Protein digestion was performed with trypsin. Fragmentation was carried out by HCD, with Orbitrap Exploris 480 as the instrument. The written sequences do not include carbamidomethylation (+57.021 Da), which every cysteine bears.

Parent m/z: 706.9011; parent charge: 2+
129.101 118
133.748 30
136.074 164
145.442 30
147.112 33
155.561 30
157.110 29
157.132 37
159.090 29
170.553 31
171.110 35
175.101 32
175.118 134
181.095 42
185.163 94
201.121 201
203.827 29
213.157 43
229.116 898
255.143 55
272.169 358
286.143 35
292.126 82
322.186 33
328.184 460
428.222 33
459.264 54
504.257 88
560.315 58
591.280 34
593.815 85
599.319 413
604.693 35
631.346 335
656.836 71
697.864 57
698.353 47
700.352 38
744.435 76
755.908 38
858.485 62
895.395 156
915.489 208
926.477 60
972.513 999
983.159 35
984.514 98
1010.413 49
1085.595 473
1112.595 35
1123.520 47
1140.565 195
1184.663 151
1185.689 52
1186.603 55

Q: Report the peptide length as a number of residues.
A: The peptide is 15 residues long.

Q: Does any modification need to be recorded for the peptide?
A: No, nothing to report.

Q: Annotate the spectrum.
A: 175.118 y1 | 459.264 y5 | 560.315 y6 | 631.346 y7 | 744.435 y8 | 915.489 y10 | 972.513 y11 | 1085.595 y12 | 1184.663 y13 | 229.116 b2 | 328.184 b3 | 201.121 a2 | 171.110 internal IG | 185.163 internal VI-CO | 213.157 internal VI

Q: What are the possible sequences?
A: VEVIGGNIATAAAAR
Certainty: 90%
Lower-ranked matches: none in contention

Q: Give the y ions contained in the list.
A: y1, y5, y6, y7, y8, y10, y11, y12 and y13.